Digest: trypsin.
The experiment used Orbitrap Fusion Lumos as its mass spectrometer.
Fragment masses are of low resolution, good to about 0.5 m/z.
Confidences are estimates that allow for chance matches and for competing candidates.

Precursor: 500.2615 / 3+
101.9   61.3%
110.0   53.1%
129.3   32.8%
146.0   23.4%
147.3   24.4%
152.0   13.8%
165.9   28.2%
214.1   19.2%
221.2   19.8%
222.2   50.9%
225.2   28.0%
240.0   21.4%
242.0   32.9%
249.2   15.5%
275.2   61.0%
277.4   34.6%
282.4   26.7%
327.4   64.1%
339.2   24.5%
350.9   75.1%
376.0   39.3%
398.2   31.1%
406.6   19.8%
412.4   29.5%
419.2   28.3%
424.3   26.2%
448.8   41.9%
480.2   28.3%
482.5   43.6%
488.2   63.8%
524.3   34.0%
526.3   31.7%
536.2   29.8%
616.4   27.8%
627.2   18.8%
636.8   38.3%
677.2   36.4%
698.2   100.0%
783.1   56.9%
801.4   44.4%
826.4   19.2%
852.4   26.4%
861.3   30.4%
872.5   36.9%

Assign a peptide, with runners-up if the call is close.
KQQLEAEMEHKK
Reliability: 99%
Other candidates: nothing close

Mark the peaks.
y2: 275.2
immonium H: 110.0
y6: 801.4
y7: 872.5
b11++: 677.2
b2++: 129.3
y3: 412.4
b8++ or b4-H2O: 480.2
y1: 147.3
b5: 627.2

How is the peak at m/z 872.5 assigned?
The signal at m/z 872.5 corresponds to y7, namely the last 7 residues (AEMEHKK), charge 1+.

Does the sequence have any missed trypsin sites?
Count: 2. Location: after K1 and K11.

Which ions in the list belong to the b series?
b2, b5 and b11.

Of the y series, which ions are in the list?
y1, y2, y3, y6 and y7.